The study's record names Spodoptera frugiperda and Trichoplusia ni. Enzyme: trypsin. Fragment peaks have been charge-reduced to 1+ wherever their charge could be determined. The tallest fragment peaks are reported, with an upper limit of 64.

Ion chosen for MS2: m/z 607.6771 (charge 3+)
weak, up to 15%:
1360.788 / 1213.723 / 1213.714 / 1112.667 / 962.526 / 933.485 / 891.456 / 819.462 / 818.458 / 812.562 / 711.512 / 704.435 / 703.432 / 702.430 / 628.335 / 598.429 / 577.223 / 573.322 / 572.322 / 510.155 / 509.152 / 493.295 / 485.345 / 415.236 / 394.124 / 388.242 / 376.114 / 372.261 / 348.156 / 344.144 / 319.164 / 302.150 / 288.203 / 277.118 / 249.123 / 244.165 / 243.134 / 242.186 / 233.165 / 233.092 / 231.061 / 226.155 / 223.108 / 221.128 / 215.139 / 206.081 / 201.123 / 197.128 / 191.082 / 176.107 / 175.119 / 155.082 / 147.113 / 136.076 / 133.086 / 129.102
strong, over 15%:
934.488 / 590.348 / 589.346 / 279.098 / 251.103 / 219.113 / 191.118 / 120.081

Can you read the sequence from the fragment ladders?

The neutral mass is 1820.009 Da for the 3+ precursor at m/z 607.6771.

y series, reading in from the C-terminus, initial value water plus a proton (19.018):
y1 147.113: +128.095 = K
y2 244.165: +97.052 = P
y3 372.261: +128.096 = K
y4 485.345: +113.084 = L/I
y5 598.429: +113.084 = L/I
y6 711.512: +113.083 = L/I
y7 812.562: +101.050 = T
y? 1112.667: +300.105 = a gap consistent with H + Y, or N + W
y? 1213.714: +101.047 = T
y? 1360.788: +147.074 = F
Beyond the last y ion, up to the whole peptide (MH+): 460.23 = a gap (residues unknown)

Take a proton (1.007) as the start and read the b series from the N-terminus:
b2 219.113: +218.106 = a gap consistent with A + F
b3 348.156: +129.043 = E

Between the cleavages of b 348.156 and y 1360.788, by the precursor mass: 113.08 = L/I

So far the sequence reads [218.106 Da]ELFT[300.105 Da]TLLLKPK, with masses in place of the unread parts. Read L as L or I.

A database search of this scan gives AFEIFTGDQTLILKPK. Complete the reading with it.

218.106 Da is AF, whose residues add up to 218.106.
300.105 Da is GDQ, whose residues add up to 300.107.
Whole peptide: calculated 1820.008 Da, measured 1820.009.

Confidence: 0.99
Matched peaks: 147.113 is y(1) | 244.165 is y(2) | 372.261 is y(3) | 485.345 is y(4) | 598.429 is y(5) | 711.512 is y(6) | 812.562 is y(7) | 1112.667 is y(10) | 1213.714 is y(11) | 1360.788 is y(12) | 219.113 is b(2) | 348.156 is b(3) | 129.102 is y(1)-H2O | 226.155 is y(2)-H2O | 191.118 is a(2) | 120.081 is Imm-F